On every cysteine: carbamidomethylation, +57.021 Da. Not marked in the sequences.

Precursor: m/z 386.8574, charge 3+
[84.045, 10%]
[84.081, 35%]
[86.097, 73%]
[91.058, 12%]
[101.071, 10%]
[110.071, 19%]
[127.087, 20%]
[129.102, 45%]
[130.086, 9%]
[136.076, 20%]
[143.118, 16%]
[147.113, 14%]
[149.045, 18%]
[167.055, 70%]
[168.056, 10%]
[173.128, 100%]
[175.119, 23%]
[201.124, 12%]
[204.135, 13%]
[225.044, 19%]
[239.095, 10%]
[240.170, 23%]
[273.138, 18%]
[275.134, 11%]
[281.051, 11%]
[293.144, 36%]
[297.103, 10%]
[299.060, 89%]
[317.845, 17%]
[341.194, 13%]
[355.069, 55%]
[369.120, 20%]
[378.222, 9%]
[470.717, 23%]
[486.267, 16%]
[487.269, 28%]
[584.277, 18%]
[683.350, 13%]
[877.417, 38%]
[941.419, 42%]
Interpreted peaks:
ion	m/z
imm(Q-17)	84.045
imm(K-17)	84.081
imm(L/I)	86.097
imm(Q)	101.071
imm(H)	110.071
y1-18	129.102
y1-17	130.086
y1	147.113
a2	173.128
b2	201.124
y2	204.135
y3	341.194
y8-18^2	470.717
y5	584.277
y6	683.350
y8-17	941.419
Candidate sequences:
1. SLQM[Oxidation]VDQHGK | firm
Mods: oxidation on M4 | Bonds covered: 6 of 9 | From protein: Chaperone protein ClpB (clpB, Q9HVN5) | Residues: 512-521 | Protein's organism: Pseudomonas aeruginosa | Order not fixed by the main ion series: S1-L2, Q3-M4, D6-Q7

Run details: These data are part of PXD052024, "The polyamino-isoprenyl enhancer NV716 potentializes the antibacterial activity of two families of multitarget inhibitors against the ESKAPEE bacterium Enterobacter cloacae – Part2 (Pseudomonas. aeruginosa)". This sample is of Pseudomonas aeruginosa BWHPSA046 origin. The sample: strain: PAO1; material: total cell lysate; extract: streptavidin enrichment of desthiobiotin-clicked proteins. The digestion used trypsin. The instrument used was Q Exactive Plus. The software merged each recognised isotope cluster into one peak at charge 1.